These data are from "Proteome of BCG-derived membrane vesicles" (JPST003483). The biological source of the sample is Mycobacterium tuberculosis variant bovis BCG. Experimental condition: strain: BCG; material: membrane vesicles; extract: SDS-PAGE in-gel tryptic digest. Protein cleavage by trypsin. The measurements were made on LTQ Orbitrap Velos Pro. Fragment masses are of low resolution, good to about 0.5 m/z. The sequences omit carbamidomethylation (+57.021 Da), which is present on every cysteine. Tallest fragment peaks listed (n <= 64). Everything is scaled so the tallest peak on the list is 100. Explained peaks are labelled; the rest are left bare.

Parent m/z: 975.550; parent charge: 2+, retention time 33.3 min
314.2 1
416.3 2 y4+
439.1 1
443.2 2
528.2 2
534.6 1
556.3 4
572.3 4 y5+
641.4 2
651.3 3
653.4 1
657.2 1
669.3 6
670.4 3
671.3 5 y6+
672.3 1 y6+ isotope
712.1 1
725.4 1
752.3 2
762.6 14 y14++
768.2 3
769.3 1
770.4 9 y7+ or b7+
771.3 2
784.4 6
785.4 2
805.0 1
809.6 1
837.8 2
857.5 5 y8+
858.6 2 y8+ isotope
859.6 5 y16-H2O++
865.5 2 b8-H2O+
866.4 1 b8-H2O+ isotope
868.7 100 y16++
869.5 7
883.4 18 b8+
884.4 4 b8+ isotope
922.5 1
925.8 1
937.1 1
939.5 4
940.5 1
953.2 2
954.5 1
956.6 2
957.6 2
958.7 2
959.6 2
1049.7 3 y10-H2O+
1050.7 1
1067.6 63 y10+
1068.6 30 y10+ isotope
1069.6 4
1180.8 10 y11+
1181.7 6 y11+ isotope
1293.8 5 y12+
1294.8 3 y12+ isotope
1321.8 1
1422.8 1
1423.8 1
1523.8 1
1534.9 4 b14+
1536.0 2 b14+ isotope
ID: VDPDTELLPISVVRPATK
Reliability: near certain
Other candidates: -
Molecular formula: C87H148N22O28 | Calculated mass: 1949.0833 Da | Protein match: tRNA (guanine-N(7)-)-methyltransferase (trmB, P9WFY9) | Protein's organism: Mycobacterium tuberculosis | Precursor neutral mass: 1949.085 Da | Order not shown by the fragments: V1-D2, P3-D4, T5-E6, P9-I10, S11-V12, P15-K18